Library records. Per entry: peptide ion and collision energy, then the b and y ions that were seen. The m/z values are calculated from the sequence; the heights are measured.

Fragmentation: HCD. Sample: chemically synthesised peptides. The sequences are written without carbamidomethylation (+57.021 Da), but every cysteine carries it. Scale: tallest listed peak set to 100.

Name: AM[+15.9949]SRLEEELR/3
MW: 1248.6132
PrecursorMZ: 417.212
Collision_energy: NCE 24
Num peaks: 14
175.119 4 y1
219.080 6 b2
231.610 2 b4++
288.203 12 y2
352.673 3 b6++
462.213 1 b4
472.762 3 y7++
516.278 100 y8++
546.288 12 y4
575.297 1 b5
589.795 46 y9++
675.331 3 y5
704.340 2 b6
788.415 2 y6

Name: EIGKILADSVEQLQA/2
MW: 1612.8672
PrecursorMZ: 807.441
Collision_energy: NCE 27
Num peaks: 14
218.114 100 y2
331.198 43 y3
513.795 14 b10++
541.334 29 b5
578.316 29 b11++
642.346 57 b12++
654.419 43 b6
698.888 43 b13++
725.456 29 b7
840.483 29 b8
1026.583 43 b10
1155.626 57 b11
1283.684 86 b12
1396.768 43 b13

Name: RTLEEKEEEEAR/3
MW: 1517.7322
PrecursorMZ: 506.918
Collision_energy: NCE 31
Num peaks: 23
175.119 14 y1
246.156 51 y2
258.156 4 b2
371.240 22 b3
375.199 25 y3
379.214 3 b6++
443.735 46 b7++
445.714 21 y7++
500.283 84 b4
504.241 54 y4
508.256 19 b8++
510.236 19 y8++
572.778 7 b9++
629.325 98 b5
633.284 95 y5
637.299 10 b10++
672.818 4 b11++
681.823 6 y11++
757.420 30 b6
762.326 100 y6
886.463 3 b7
890.421 7 y7
1019.464 2 y8

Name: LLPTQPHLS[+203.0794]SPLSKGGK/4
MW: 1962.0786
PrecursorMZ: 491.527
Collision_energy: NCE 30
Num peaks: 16
147.113 2 y1
204.134 3 y2
227.175 100 b2
261.156 26 y3
343.713 11 y7++
389.251 9 y4
476.283 21 y5
579.644 27 y15+++
589.367 4 y6
595.824 7 b9++
657.357 7 y11++
686.420 48 y7
705.883 11 y12++
773.452 27 y8
820.436 13 y14++
1063.563 7 y9

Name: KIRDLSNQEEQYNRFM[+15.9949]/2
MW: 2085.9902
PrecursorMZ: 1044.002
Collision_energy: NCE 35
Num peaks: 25
166.053 16 y1
242.186 7 b2
313.122 22 y2
398.287 51 b3
469.223 4 y3
478.270 5 b8++
513.314 87 b4
542.791 5 b9++
583.266 4 y4
607.312 14 b10++
626.398 17 b5
671.341 16 b11++
713.430 5 b6
746.329 8 y5
752.873 7 b12++
809.895 13 b13++
827.473 19 b7
887.945 100 b14++
923.413 9 y14++
955.532 10 b8
961.479 51 b15++
979.955 7 y15++
1084.575 34 b9
1213.617 33 b10
1341.676 10 b11

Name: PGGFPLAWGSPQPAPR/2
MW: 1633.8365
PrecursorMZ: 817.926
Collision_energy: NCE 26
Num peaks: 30
155.081 5 b2
175.119 2 y1
212.103 19 b3
272.172 12 y2
343.209 2 y3
359.171 63 b4
440.262 24 y4
456.224 10 b5
498.257 2 y9++
568.320 1 y5
569.308 21 b6
638.844 53 y12++
640.345 38 b7
665.373 30 y6
712.378 6 y13++
740.888 4 y14++
752.405 13 y7
769.399 2 y15++
809.426 100 y8
826.425 26 b8
883.446 8 b9
970.478 10 b10
995.506 75 y9
1066.543 42 y10
1179.627 10 y11
1195.589 6 b12
1276.680 98 y12
1363.679 4 b14
1480.770 2 y14
1537.791 2 y15

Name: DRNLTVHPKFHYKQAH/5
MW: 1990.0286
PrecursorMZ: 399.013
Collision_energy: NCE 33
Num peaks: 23
156.077 100 y1
227.114 15 y2
272.135 26 b2
300.659 2 b5++
323.669 6 y5++
355.172 7 y3
385.873 12 y9+++
386.178 61 b3
392.198 12 y6++
431.560 21 y10+++
464.583 3 y11+++
465.733 11 y7++
483.267 12 y4
498.265 6 y12+++
499.262 9 b4
529.780 12 y8++
578.307 41 y9++
600.310 2 b5
646.331 11 y5
646.836 5 y10++
673.360 3 b11++
783.390 6 y6
930.458 4 y7

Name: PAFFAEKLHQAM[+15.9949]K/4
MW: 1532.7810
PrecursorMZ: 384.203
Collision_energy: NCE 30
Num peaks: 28
147.113 32 y1
169.097 93 b2
294.148 19 y2
315.655 11 y5++
316.166 100 b3
347.855 3 b9+++
365.185 24 y3
372.197 7 y6++
390.542 7 b10+++
406.882 5 y10+++
414.221 5 b11+++
436.245 28 y7++
455.904 3 y11+++
463.234 41 b4
493.244 22 y4
500.766 21 y8++
521.279 10 b9++
534.271 13 b5
536.284 57 y9++
609.819 55 y10++
630.303 28 y5
663.314 3 b6
683.353 5 y11++
743.387 19 y6
791.409 3 b7
871.482 7 y7
1000.524 3 y8
1071.562 3 y9

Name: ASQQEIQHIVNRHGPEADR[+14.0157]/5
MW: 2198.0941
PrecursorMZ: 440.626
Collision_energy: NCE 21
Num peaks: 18
159.076 34 b2
189.135 3 y1
301.151 7 y5++
304.162 3 y2
329.661 10 y6++
375.199 11 y3
426.562 5 y11+++
472.248 42 y12+++
514.934 47 y13+++
533.263 48 y9++
544.236 7 b5
552.629 46 y14+++
582.797 30 y10++
595.643 66 y15+++
632.654 39 b17+++
638.329 100 y16+++
639.339 13 y11++
707.869 9 y12++